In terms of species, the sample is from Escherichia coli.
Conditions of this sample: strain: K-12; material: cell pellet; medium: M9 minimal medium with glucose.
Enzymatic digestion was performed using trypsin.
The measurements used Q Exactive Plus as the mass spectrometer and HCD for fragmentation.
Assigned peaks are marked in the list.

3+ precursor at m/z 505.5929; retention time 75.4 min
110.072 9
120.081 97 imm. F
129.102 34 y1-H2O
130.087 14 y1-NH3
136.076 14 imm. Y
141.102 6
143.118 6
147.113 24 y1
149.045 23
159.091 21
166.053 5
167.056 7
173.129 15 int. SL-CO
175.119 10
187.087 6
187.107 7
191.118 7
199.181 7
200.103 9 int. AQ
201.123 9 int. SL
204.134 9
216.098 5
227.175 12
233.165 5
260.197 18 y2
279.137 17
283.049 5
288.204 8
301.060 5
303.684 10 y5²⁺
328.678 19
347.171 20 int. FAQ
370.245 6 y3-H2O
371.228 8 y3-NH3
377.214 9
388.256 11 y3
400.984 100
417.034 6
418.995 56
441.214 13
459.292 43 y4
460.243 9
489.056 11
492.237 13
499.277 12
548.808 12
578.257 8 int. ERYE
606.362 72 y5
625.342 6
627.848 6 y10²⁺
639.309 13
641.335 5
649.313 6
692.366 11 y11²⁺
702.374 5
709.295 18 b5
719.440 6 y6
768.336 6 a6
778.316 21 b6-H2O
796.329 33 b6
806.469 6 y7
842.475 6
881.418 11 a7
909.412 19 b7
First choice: MERYESLFAQLK
Probability: 99%
Could also be: none close
Modifications: none
Monoisotopic mass: 1513.7599 Da
Mass error: -2.0 ppm
Cleavages seen: 9 of 11
Protein match: Tryptophan synthase alpha chain (trpA, Q8X7B5)
Order taken from the database: R3-E5